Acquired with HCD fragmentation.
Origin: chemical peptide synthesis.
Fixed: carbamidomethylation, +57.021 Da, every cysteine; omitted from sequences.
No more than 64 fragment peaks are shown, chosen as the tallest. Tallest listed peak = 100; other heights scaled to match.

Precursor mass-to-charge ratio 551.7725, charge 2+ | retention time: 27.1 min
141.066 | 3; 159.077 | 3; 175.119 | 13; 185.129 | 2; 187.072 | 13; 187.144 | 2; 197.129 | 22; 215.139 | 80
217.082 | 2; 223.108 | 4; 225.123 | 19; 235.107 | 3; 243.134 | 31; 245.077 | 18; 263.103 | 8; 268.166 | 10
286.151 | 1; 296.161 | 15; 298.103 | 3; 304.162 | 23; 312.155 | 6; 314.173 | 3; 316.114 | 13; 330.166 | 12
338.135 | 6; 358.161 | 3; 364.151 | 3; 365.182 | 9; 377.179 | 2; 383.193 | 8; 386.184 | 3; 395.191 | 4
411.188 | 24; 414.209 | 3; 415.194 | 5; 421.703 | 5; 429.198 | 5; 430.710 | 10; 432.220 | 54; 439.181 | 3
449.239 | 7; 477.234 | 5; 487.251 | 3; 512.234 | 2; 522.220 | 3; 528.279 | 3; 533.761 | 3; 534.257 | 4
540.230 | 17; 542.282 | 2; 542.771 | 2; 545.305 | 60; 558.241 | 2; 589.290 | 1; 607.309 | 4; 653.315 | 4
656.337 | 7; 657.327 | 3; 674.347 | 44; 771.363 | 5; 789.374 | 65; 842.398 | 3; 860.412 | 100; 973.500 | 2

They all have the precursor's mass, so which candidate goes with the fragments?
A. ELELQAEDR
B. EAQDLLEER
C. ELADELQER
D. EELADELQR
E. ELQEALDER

Best fit: C
Match counts for b and y ions: 6 for A, 4 for B, 15 for C, 5 for D and 7 for E.

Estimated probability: 0.99
Peak annotations:
159.077	internal AD-CO
175.119	y(1)
185.129	internal LA
187.072	internal AD
215.139	a(2)
217.082	internal DE-CO
225.123	b(2)-H2O
243.134	b(2)
245.077	internal DE
286.151	y(2)-H2O
296.161	b(3)-H2O
298.103	internal ADE-H2O
304.162	y(2)
314.173	b(3)
316.114	internal ADE
358.161	internal DEL
386.184	y(6)-H2O^2
395.191	y(6)^2
411.188	b(4)-H2O
414.209	y(3)-H2O
415.194	y(3)-NH3
421.703	y(7)-H2O^2
429.198	b(4)
430.710	y(7)^2
432.220	y(3)
487.251	y(8)^2
528.279	y(4)-NH3
540.230	b(5)-H2O
542.771	parent-H2O^2
545.305	y(4)
558.241	b(5)
653.315	b(6)-H2O
656.337	y(5)-H2O
657.327	y(5)-NH3
674.347	y(5)
771.363	y(6)-H2O
789.374	y(6)
842.398	y(7)-H2O
860.412	y(7)
973.500	y(8)